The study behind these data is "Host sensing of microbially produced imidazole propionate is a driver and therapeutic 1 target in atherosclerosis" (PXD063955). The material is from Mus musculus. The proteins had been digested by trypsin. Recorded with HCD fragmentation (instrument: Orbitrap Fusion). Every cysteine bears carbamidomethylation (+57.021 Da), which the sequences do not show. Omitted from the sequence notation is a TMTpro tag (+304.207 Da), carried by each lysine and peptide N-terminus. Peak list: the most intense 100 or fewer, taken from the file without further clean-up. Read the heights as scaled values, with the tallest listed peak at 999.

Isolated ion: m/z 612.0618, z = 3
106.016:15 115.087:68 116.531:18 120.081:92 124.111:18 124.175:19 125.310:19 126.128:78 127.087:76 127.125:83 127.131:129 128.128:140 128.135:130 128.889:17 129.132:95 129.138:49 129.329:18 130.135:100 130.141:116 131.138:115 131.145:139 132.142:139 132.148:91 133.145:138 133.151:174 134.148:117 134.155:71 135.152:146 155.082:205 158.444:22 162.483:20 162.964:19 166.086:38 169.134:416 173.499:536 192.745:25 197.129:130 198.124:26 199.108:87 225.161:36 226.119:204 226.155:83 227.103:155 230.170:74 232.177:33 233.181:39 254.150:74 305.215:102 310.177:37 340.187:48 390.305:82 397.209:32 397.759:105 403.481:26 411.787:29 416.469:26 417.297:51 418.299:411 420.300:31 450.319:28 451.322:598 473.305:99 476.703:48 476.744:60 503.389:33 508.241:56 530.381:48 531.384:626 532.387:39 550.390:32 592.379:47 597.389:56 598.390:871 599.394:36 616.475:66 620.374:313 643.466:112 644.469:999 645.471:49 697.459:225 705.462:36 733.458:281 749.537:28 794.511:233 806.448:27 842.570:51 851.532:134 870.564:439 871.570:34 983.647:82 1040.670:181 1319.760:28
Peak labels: 120.081 [imm(F)], 126.128 [reporter], 127.087 [internal GP-CO], 127.125 [reporter], 127.131 [reporter], 128.128 [reporter], 128.135 [reporter], 129.132 [reporter], 129.138 [reporter], 130.135 [reporter], 130.141 [reporter], 131.138 [reporter], 131.145 [reporter], 132.142 [reporter], 132.148 [reporter], 133.145 [reporter], 133.151 [reporter], 134.148 [reporter], 134.155 [reporter], 135.152 [reporter], 155.082 [internal GP], 169.134 [internal PV-CO], 197.129 [internal PV], 199.108 [internal PE-CO], 227.103 [internal PE], 254.150 [internal GPV], 305.215 [intact tag], 340.187 [internal LPE], 390.305 [a1], 397.209 [internal PELG], 397.759 [y4²⁺], 418.299 [b1], 451.322 [y1], 503.389 [a2], 531.384 [b2], 532.387 [b2 isotope], 598.390 [y2], 599.394 [y2 isotope], 616.475 [a3], 644.469 [b3], 645.471 [b3 isotope], 697.459 [y3], 794.511 [y4], 842.570 [a5], 851.532 [y5], 870.564 [b5], 871.570 [b5 isotope], 983.647 [b6], 1040.670 [b7]
Sequence: LILPELGPVFK (0.99)
Modified residues: only the fixed ones | Calculated monoisotopic mass: 1833.1625 Da | Error: +0.6 ppm | Explained intensity: 75% | Cleavages seen: 9 of 10 | Source protein: SCY1-like protein 2 (Scyl2, Q8CFE4) | Taxon: Mus musculus | Precursor neutral mass: 1833.164 Da | Order not shown by the fragments: P4-E5